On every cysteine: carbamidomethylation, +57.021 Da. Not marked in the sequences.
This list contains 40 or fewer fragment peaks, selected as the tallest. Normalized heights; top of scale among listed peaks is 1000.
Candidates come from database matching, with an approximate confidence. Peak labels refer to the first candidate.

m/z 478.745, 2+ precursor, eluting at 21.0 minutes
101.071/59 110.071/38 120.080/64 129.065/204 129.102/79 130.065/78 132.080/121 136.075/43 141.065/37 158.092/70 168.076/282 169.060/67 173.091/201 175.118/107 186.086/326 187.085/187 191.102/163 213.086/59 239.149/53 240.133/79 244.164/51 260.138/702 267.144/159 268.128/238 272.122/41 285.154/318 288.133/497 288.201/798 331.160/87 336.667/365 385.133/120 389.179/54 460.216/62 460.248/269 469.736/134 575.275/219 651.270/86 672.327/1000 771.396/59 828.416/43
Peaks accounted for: y6 = 672.327, y2 = 288.201, y6^2 = 336.667, b2 = 186.086, b3 = 285.154, b2-18 = 168.076, y4 = 460.248, b3-17 = 268.128, y5 = 575.275, b3-18 = 267.144, p-18^2 = 469.736, int PDGD = 385.133, y1 = 175.118, b7-18 = 651.270, a2 = 158.092, b2-17 = 169.060, a1 = 101.071, y7 = 771.396, int PD = 213.086, y8 = 828.416
Interpretation: QGVPDGDLR (99%)
PTMs: none | Calculated monoisotopic mass: 955.4723 Da | Explained intensity: 63% | Bond coverage: 7 of 8 | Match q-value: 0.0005 | Specificity: one end was not made by the enzyme

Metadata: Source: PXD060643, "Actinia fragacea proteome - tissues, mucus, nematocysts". This sample is of Actinia fragacea origin. Sample conditions: extract: SDT buffer protein extract, trypsin digest. Enzyme: trypsin. Analysis was carried out on Q Exactive HF.